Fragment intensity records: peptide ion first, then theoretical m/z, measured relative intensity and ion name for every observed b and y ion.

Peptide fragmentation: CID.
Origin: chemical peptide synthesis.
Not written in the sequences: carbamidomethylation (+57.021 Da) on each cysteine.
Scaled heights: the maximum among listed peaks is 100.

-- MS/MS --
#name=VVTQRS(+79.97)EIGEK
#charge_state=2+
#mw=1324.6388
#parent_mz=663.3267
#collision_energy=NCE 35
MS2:
199.144,2(b2) 276.155,3(y2) 300.192,4(b3) 333.177,40(y3)
428.250,4(b4) 446.261,58(y4) 497.242,3(b8^2+) 513.734,1(y8^2+)
525.753,1(b9^2+) 564.258,100(y9^2+) 575.304,18(y5) 584.352,14(b5)
590.274,5(b10^2+) 613.792,17(y10^2+) 742.302,8(y6) 751.350,5(b6)
880.392,12(b7) 898.403,8(y7) 993.477,41(b8) 1026.462,1(y8)
1050.498,8(b9) 1127.509,7(y9) 1179.541,26(b10)

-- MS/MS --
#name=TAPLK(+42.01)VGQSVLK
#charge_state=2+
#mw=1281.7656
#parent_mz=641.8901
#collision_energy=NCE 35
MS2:
446.297,2(y4) 553.334,3(b5) 555.848,100(y10^2+) 574.356,1(y5)
631.377,7(y6) 652.403,2(b6) 730.446,6(y7) 837.483,1(b8)
900.551,2(y8) 1023.583,1(b10) 1110.688,3(y10) 1136.667,2(b11)

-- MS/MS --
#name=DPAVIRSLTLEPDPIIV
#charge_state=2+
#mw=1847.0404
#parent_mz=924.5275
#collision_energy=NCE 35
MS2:
441.307,9(y4) 533.816,9(b10^2+) 646.864,13(b12^2+) 652.378,5(b6)
653.387,39(y6) 676.893,1(y12^2+) 752.904,2(b14^2+) 782.429,74(y7)
782.969,31(y14^2+) 809.446,22(b15^2+) 818.488,1(y15^2+) 852.494,20(b8)
865.988,39(b16^2+) 867.014,17(y16^2+) 895.513,6(y8) 953.541,10(b9)
996.561,9(y9) 1066.625,100(b10) 1195.668,57(b11) 1196.677,45(y11)
1407.748,8(b13) 1617.885,1(b15)

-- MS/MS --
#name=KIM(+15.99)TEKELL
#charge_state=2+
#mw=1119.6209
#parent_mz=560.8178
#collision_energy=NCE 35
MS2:
242.186,5(b2) 245.186,14(y2) 366.711,1(y6^2+) 374.229,7(y3)
389.222,14(b3) 438.728,19(b7^2+) 490.269,4(b4) 495.270,100(b8^2+)
496.770,8(y8^2+) 502.324,47(y4) 619.312,24(b5) 631.366,4(y5)
732.414,11(y6) 747.407,34(b6) 876.450,18(b7) 879.449,19(y7)
989.534,3(b8) 992.533,16(y8)

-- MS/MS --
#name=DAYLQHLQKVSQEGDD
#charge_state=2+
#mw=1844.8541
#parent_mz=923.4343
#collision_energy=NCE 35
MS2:
306.093,1(y3) 350.135,11(b3) 435.136,11(y4) 463.219,7(b4)
563.194,5(y5) 591.277,2(b5) 598.825,2(b10^2+) 628.299,4(y11^2+)
642.341,2(b11^2+) 650.226,28(y6) 692.329,4(y12^2+) 706.370,8(b12^2+)
728.336,18(b6) 749.295,23(y7) 770.891,32(b13^2+) 799.402,21(b14^2+)
830.402,11(y14^2+) 841.420,34(b7) 856.916,100(b15^2+) 865.921,63(y15^2+)
877.390,33(y8) 969.479,49(b8) 1005.448,13(y9) 1097.574,22(b9)
1118.532,19(y10) 1196.642,30(b10) 1255.591,28(y11) 1283.674,16(b11)
1383.650,5(y12) 1411.733,11(b12) 1496.734,2(y13)

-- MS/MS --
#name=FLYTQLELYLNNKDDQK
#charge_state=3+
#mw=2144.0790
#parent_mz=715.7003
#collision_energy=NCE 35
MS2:
261.160,9(b2) 374.185,1(y6^2+) 424.223,2(b3) 487.749,1(y8^2+)
525.271,2(b4) 569.280,3(y9^2+) 625.822,4(y10^2+) 633.320,4(y5)
653.329,3(b5) 690.344,4(y11^2+) 747.363,6(y6) 766.413,2(b6)
810.915,7(y13^2+) 861.406,16(y7) 878.451,4(b14^2+) 895.456,2(b7)
935.965,2(b15^2+) 942.971,100(y15^2+) 974.490,2(y8) 999.513,5(y16^2+)
1008.540,2(b8) 1171.603,1(b9)

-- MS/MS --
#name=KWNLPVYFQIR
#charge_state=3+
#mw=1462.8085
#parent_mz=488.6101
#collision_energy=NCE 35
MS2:
175.119,5(y1) 215.116,3(b3^2+) 271.658,6(b4^2+) 282.169,22(y4^2+)
288.203,18(y2) 315.182,1(b2) 320.184,34(b5^2+) 363.700,100(y5^2+)
369.719,27(b6^2+) 413.235,7(y6^2+) 416.262,44(y3) 429.224,7(b3)
451.250,56(b7^2+) 461.761,20(y7^2+) 518.303,8(y8^2+) 524.784,26(b8^2+)
542.309,14(b4) 563.330,76(y4) 575.324,4(y9^2+) 588.814,25(b9^2+)
639.361,25(b5) 645.356,15(b10^2+) 668.364,5(y10^2+) 726.393,58(y5)
738.430,61(b6) 825.462,1(y6) 901.493,14(b7) 922.515,1(y7)
1048.562,1(b8)

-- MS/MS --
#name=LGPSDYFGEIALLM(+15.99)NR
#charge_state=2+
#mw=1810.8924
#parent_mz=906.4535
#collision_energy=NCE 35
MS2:
289.162,4(y2) 355.198,2(b4) 436.197,25(y3) 470.225,11(b5)
549.281,44(y4) 633.288,10(b6) 662.365,47(y5) 733.403,80(y6)
772.874,2(y13^2+) 780.356,19(b7) 821.401,100(y14^2+) 837.378,5(b8)
846.487,43(y7) 849.911,19(y15^2+) 966.420,18(b9) 975.529,17(y8)
1032.551,92(y9) 1079.504,34(b10) 1150.542,33(b11) 1179.619,72(y10)
1263.626,33(b12) 1342.682,42(y11) 1376.710,22(b13) 1457.709,11(y12)
1523.745,6(b14) 1544.741,4(y13) 1637.788,2(b15)

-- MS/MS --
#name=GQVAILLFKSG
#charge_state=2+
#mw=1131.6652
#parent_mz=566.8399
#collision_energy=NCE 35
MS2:
163.071,8(y2) 186.087,8(b2) 276.163,21(y5^2+) 285.156,12(b3)
291.166,19(y3) 356.193,11(b4) 389.247,37(y7^2+) 438.235,33(y4)
469.277,100(b5) 474.300,2(y9^2+) 485.808,50(b9^2+) 529.324,62(b10^2+)
538.329,9(y10^2+) 551.319,23(y5) 582.361,44(b6) 664.403,23(y6)
695.445,46(b7) 777.487,10(y7) 842.513,58(b8) 848.524,15(y8)
947.592,8(y9) 970.608,64(b9)

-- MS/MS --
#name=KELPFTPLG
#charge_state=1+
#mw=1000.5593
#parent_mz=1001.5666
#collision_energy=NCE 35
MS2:
286.176,3(y3) 371.229,3(b3) 387.224,5(y4) 468.282,3(b4)
615.350,6(b5) 631.345,42(y6) 716.398,100(b6) 744.429,22(y7)
813.451,3(b7) 873.472,2(y8) 926.535,20(b8)

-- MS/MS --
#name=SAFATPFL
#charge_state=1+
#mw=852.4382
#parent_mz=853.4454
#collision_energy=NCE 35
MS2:
279.170,5(y2) 306.145,2(b3) 376.223,100(y3) 377.182,2(b4)
477.271,18(y4) 478.230,53(b5) 548.308,4(y5) 575.282,4(b6)
695.376,10(y6) 722.351,20(b7)

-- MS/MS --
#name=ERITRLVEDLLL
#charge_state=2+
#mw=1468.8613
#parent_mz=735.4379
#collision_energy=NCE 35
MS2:
286.151,1(b2) 434.772,3(b7^2+) 485.800,3(y8^2+) 499.293,12(b8^2+)
536.324,3(y9^2+) 556.807,100(b9^2+) 602.340,1(y5) 613.349,13(b10^2+)
656.384,9(b5) 669.891,27(b11^2+) 670.917,42(y11^2+) 1071.641,1(y9)
1184.725,5(y10)

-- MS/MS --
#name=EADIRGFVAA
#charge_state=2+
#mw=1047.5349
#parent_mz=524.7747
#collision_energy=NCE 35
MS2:
161.092,17(y2) 201.087,2(b2) 260.160,8(y3) 316.114,2(b3)
395.198,2(b7^2+) 407.229,1(y4) 424.735,4(y8^2+) 429.198,4(b4)
444.732,27(b8^2+) 460.253,16(y9^2+) 464.250,7(y5) 480.251,100(b9^2+)
585.299,4(b5) 620.352,7(y6) 733.436,5(y7) 789.389,10(b7)
848.462,5(y8) 888.457,45(b8)